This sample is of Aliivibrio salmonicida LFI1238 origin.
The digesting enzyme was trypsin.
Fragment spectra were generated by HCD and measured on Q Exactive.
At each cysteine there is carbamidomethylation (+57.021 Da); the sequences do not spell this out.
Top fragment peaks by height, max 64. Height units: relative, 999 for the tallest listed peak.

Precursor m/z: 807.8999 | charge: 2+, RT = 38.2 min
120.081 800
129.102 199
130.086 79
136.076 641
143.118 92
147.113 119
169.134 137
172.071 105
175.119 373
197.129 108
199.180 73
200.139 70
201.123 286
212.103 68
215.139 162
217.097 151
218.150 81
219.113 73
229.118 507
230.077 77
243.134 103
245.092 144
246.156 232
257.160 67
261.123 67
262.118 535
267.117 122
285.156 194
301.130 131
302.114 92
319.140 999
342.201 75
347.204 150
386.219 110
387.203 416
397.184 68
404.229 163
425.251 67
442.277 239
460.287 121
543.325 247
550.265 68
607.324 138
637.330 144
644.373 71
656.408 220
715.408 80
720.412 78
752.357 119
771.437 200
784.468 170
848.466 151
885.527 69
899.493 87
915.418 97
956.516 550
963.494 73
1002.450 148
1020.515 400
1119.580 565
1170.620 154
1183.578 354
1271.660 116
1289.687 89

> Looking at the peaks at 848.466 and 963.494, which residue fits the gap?
The gap equals 115.028 and corresponds to aspartate (D), which has a residue mass of 115.027.

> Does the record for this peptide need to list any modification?
Yes, the peptide has oxidation on M10.

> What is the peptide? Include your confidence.
- FNGLYGDQLM[Oxidation]LTAR, 99%

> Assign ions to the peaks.
ion	m/z
b3	319.14
imm. F	120.08
imm. Y	136.08
y10-64	1119.58
y9-64	956.52
b2	262.12
y9	1020.52
y1	175.12
y10	1183.58
y5-64	543.33
y4-18	442.28
y2	246.16
y6-64	656.41
internal NGL	285.16
y7-64	784.47
internal LT	215.14
y7	848.47
y3	347.20
b2-17	245.09
y5	607.32
b3-18	301.13
y4	460.29
internal LT-18	197.13
internal NG	172.07
b3-17	302.11
y12-64	1289.69
y8-64	899.49
y6	720.41
y8	963.49

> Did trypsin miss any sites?
Missed cleavages: none.

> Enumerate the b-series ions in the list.
b2 and b3.

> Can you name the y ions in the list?
y1, y2, y3, y4, y5, y6, y7, y8, y9 and y10.